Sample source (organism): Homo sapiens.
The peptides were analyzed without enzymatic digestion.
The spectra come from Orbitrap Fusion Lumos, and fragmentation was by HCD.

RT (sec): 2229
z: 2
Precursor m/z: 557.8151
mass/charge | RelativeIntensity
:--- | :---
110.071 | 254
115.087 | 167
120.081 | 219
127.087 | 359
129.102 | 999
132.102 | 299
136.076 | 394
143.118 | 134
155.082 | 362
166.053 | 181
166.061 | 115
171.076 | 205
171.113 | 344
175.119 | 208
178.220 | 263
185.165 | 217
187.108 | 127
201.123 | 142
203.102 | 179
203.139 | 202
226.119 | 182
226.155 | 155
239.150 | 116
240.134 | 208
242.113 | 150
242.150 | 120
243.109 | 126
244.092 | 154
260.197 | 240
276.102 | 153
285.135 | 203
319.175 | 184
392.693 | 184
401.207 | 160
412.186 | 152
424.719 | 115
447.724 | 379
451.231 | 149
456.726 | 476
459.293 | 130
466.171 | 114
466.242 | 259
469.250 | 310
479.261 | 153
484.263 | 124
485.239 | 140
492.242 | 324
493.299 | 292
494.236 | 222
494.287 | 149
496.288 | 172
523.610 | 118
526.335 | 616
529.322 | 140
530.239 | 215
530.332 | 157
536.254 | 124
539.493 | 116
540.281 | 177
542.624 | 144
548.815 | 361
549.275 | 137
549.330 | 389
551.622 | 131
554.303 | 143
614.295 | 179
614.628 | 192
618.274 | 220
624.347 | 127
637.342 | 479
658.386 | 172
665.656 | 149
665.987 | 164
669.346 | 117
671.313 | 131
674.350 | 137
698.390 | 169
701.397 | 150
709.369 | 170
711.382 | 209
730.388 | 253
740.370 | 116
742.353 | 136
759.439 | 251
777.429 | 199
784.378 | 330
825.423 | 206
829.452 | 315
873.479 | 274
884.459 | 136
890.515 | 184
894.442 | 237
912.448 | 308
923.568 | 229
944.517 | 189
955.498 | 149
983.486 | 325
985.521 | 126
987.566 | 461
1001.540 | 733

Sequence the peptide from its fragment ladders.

The neutral mass calculated from the precursor m/z 557.8151 and charge 2+ is 1113.616 Da.

y ladder from the C-terminus, baseline water + proton = 19.018:
y1 132.102: +113.084 = L/I
y2 260.197: +128.095 = K
y4 459.293: +199.096 = a mass that would fit A + Q
y5 530.332: +71.039 = A
y6 658.386: +128.054 = Q
y7 759.439: +101.053 = T
y8 873.479: +114.040 = N
y9 944.517: +71.038 = A
y10 1001.540: +57.023 = G
Remainder from the last y ion to MH+: 113.08 = L/I

For the b series, read from the N-terminus and start from a proton (1.007):
b2 171.113: +170.106 = a mass that would fit A + V, or G + L/I
b3 242.150: +71.037 = A

Reading, N- to C-terminus: LGANTQA(199.096 Da)KL (unresolved stretches are given as masses). Mass does not tell L from I, so L stands for either.

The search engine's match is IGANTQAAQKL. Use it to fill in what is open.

- AQ: calculated 199.096, observed 199.096
Total: 1113.614 Da calculated, 1113.616 Da from the precursor.

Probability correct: 0.99
Assignments:
132.102 → y1
260.197 → y2
459.293 → y4
530.332 → y5
658.386 → y6
759.439 → y7
873.479 → y8
944.517 → y9
1001.540 → y10
171.113 → b2
242.150 → b3
709.369 → b8-H2O
143.118 → a2